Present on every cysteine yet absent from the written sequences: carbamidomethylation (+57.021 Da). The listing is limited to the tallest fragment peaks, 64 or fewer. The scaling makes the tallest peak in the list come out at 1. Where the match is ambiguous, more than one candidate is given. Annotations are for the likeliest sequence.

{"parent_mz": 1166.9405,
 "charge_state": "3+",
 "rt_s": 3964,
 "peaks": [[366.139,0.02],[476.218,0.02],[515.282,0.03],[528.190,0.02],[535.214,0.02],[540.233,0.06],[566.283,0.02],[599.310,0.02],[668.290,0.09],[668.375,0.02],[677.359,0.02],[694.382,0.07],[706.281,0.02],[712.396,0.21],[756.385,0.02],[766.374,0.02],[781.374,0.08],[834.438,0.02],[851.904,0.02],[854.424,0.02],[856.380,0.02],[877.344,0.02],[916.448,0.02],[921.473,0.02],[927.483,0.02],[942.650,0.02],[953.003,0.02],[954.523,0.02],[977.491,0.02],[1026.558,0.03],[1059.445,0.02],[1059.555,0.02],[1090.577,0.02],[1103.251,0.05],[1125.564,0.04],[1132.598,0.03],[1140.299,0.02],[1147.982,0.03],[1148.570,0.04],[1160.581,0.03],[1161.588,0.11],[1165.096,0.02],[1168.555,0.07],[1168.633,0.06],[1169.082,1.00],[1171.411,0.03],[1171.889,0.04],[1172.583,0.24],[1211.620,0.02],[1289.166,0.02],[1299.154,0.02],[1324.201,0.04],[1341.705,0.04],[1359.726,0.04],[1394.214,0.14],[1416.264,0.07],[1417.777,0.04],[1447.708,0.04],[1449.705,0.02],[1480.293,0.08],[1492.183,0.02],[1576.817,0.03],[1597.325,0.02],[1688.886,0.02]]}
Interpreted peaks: 540.233 is y5; 668.290 is y6 +Q; 781.374 is y7 +L; 1447.708 is y13; 1688.886 is y15 +LK; 1161.588 is y21²⁺; 1394.214 is y26²⁺; 599.310 is b5; 712.396 is b6 +L; 1026.558 is b19²⁺; 1324.201 is b24²⁺; 1359.726 is b25²⁺ +A; 1416.264 is b26²⁺ +L; 1480.293 is b27²⁺ +Q; 1597.325 is b29²⁺ +SM(ox); 694.382 is b6-H2O; 476.218 is internal-LQSM(ox)
Possible identities:
- QLQQTLPPSALASTWSTLKPEQQLALQSM(ox)LSS - 90%
Mods: oxidation on M29
Chemical formula: C153H252N40O51S
Precursor mass error: -2.3 ppm
Intensity explained: 32%
Bond coverage: 10 of 31
Measured neutral mass: 3497.800 Da
Stretches of unproven order: Q1-T5, P7-L11, A12-T17, L18-K19, P20-L24, S28-M29, L30-S32

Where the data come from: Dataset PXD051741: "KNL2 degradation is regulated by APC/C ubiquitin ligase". Sampled organism(s): Arabidopsis thaliana. Sample details: extract: IgG bead affinity purification, in-gel tryptic digest. Digestion: trypsin. Note that the instrument was maXis.